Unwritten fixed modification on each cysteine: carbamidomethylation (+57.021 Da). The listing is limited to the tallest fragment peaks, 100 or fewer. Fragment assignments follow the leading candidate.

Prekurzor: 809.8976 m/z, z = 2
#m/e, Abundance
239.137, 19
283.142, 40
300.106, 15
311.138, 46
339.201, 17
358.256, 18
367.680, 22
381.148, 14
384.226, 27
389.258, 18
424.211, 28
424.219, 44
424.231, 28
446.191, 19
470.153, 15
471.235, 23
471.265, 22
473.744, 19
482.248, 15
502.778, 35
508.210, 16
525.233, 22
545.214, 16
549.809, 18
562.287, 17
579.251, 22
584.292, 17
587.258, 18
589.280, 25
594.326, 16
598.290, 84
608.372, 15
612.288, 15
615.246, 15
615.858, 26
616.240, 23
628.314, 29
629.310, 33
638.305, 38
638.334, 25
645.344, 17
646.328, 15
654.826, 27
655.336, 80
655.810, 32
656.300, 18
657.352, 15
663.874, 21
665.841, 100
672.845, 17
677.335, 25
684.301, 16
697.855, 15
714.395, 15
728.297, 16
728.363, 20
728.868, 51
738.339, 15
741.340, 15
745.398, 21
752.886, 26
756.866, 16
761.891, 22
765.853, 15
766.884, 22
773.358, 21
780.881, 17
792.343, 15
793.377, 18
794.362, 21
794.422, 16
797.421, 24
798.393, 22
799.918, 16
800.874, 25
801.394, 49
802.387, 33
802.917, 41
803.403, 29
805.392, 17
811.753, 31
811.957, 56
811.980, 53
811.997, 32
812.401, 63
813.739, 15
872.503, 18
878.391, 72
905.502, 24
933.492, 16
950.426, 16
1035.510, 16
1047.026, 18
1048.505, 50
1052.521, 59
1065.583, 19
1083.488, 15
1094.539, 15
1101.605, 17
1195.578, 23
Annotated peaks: 612.288 is y5; 741.340 is y6; 878.391 is y7; 1048.505 is y9; 1195.578 is y10; 598.290 is y10²⁺; 654.826 is y11²⁺; 728.363 is y12²⁺; 311.138 is b2; 424.219 is b3; 628.314 is b5; 589.280 is y10-H2O²⁺; 646.328 is y11-NH3²⁺; 283.142 is a2; 801.394 is precursor-NH3²⁺; 381.148 is internal HEN
Top candidate: YFIFGLHENYTSK (prob. 0.99)
PTMs: none
Calculated mass: 1617.7827 Da
Precursor error: -1.3 ppm
Explained intensity: 22%
Cleavages seen: 8 of 12
Measured neutral mass: 1617.781 Da

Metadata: Sampled organism(s): Flavobacterium sp. F52. The sample: material: whole cells; medium: minimal A medium with glucose. The digestion used trypsin. For these measurements the instrument was Orbitrap Fusion.